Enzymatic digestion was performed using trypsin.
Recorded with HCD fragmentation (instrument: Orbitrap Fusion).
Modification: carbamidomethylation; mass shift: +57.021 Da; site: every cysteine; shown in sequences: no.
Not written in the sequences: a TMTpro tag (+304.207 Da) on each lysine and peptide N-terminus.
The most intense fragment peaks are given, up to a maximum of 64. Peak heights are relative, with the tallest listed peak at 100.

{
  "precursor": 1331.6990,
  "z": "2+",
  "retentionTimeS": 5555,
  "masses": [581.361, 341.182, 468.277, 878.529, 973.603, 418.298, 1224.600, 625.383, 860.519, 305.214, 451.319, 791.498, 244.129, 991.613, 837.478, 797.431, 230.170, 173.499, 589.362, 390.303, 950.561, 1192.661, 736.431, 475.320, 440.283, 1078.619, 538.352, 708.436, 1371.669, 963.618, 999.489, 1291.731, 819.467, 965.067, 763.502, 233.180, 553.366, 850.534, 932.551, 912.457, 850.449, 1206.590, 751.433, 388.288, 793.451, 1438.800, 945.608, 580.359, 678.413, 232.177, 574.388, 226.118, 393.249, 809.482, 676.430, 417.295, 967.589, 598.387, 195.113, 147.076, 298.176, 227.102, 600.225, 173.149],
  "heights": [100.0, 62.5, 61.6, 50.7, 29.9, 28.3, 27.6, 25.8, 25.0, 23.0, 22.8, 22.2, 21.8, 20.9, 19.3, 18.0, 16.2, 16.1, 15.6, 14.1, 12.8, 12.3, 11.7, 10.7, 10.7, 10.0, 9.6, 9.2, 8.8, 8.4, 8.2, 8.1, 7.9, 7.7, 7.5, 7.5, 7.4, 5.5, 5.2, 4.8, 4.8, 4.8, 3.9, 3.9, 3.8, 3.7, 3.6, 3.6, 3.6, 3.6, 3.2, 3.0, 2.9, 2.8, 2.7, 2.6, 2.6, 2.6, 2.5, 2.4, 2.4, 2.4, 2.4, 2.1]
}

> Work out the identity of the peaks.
{"cleaved tag": 305.214, "a1": 390.303, "b1": 418.298, "y1": 451.319, "b2": 475.320, "y2": 538.352, "b3": 589.362, "internal PQSDGD": 600.225, "y3": 625.383, "a4": 708.436, "b4": 736.431, "y5": 797.431, "a5": 809.482, "b5-H2O": 819.467, "b5": 837.478, "y6": 912.457, "b6-H2O": 932.551, "b6": 950.561, "y7": 999.489, "b7": 1078.619, "b8": 1192.661, "y9-H2O": 1206.590, "y9": 1224.600, "b9": 1291.731, "y10": 1371.669, "b10": 1438.800}

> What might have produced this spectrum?
1. IGNFTIQNVFPQSDGDSSK 0.99

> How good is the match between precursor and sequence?
Theory gives m/z 1331.7020; the error is then -2.3 ppm.

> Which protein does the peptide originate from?
Heat shock 70 kDa protein 4L (Hspa4l, F7F2F3), residues 638 to 656.

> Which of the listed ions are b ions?
b1, b2, b3, b4, b5, b6, b7, b8, b9 and b10.

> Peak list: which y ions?
y1, y2, y3, y5, y6, y7, y9 and y10.